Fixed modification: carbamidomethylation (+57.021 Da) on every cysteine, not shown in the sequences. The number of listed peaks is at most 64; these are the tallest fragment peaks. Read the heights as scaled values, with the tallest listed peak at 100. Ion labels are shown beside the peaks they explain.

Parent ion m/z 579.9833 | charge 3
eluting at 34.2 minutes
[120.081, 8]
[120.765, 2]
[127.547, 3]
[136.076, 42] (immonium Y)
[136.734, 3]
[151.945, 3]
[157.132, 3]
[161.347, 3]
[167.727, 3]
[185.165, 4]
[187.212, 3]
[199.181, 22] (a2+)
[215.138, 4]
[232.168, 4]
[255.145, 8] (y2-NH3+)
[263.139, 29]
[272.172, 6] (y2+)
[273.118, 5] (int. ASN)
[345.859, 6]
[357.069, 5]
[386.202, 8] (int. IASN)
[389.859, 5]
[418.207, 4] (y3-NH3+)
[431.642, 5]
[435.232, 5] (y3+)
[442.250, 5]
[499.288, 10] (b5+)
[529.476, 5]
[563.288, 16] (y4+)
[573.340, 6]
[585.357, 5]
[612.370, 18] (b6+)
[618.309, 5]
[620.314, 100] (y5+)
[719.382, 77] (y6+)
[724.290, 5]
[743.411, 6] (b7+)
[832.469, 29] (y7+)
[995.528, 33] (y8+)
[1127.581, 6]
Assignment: IIASNIMYIVGQYPR, probability 99%
Chemical formula: C80H128N20O21S
Precursor mass error: -0.2 ppm
Cleavages seen: 9 of 14
Organism: Homo sapiens

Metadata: Taxonomy: Homo sapiens. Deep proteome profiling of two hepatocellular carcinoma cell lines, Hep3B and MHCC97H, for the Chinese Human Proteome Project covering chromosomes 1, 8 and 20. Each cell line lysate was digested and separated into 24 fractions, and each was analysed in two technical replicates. Sample details: run type: fraction series; strain: Hep3B; material: cells; health: hepatocellular carcinoma; method: Q Exactive, data-dependent LC-MS/MS; fraction: fraction 22. The data were collected using HCD fragmentation.